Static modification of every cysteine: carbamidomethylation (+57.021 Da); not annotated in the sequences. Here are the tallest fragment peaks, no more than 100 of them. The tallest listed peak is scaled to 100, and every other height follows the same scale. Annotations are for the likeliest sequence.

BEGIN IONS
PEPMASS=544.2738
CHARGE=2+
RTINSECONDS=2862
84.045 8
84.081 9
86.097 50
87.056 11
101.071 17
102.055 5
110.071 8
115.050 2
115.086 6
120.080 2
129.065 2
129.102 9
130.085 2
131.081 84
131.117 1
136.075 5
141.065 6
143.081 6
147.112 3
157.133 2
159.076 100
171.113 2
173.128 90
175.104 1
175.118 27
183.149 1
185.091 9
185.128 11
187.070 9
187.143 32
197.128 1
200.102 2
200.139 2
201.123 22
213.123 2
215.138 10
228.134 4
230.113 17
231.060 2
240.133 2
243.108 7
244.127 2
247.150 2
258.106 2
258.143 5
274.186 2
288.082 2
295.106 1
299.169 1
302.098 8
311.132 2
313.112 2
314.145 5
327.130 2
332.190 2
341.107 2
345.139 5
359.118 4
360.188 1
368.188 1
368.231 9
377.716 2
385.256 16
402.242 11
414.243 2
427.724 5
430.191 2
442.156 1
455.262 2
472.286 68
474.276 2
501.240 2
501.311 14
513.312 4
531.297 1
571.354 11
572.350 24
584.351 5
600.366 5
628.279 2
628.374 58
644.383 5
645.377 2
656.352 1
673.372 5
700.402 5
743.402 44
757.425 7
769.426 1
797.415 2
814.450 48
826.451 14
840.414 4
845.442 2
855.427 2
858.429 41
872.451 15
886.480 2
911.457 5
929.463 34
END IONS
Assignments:
b2	159.076
a2	131.081
y4	472.286
y6	628.374
imm. L/I	86.097
y7	743.402
y8	858.429
y9	929.463
y1	175.118
b3	230.113
y3	385.256
y5	571.354
int(SP)	185.091
int(AD)	187.070
y3-NH3	368.231
int(ADD)	302.098
int(AA-CO)	115.086
int(AA)	143.081
b2-H2O	141.065
b4	345.139
y9-H2O	911.457
y8-H2O	840.414
int(ADDG)	359.118
int(AAD)	258.106
int(DDG)	288.082
int(DD)	231.060
y4-NH3	455.262
b4-H2O	327.130
int(GVS)	244.127
b5-H2O	442.156
Interpretation: SAADDGVSPLR 99%
Modified residues: none
Theoretical neutral mass: 1086.5306 Da
Error: +2.3 ppm
Explained intensity: 56%
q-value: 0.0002
Measured neutral mass: 1086.533 Da

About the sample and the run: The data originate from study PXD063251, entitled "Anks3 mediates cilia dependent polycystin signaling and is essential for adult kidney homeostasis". In terms of species, the sample is from Mus musculus. Conditions of this sample: strain: Pkd1 flox/flox; Pax8rtTA; TetOCre; material: primary kidney cell culture; extract: anti-Anks3 immunoprecipitate, 75 kDa gel band. Enzyme: trypsin. The peptides were measured on Q Exactive Plus.